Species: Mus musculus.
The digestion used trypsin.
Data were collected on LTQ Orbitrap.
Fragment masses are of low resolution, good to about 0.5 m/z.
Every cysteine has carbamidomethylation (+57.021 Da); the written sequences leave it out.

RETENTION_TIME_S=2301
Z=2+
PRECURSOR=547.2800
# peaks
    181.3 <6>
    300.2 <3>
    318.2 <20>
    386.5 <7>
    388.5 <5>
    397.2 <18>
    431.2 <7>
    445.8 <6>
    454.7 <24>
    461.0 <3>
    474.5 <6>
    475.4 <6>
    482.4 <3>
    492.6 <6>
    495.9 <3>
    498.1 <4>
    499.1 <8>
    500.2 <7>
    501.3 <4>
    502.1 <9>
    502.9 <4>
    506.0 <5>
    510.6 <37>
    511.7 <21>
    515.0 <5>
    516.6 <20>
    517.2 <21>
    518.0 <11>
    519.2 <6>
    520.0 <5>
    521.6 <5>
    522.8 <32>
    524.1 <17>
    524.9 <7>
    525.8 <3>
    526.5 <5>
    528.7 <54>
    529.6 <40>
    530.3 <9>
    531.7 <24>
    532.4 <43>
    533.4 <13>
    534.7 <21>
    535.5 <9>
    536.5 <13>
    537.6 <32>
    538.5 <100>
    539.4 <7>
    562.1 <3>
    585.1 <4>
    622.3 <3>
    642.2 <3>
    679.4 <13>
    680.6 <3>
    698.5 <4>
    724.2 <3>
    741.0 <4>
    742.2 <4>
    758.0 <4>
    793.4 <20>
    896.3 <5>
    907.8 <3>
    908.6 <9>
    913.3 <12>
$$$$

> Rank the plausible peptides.
ANDNFTIHR(+6) (confidence 0.99)

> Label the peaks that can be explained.
prec-H2O++ = 538.5, y4 = 532.4, y7++ = 454.7, y6 = 793.4, y2 = 318.2, b4-H2O or y6++ = 397.2, y4 13C = 533.4, y5 = 679.4, b8 = 913.3, y7 = 908.6, y3 = 431.2, y1 = 181.3, b8-NH3 = 896.3, y5 13C = 680.6, y2-H2O = 300.2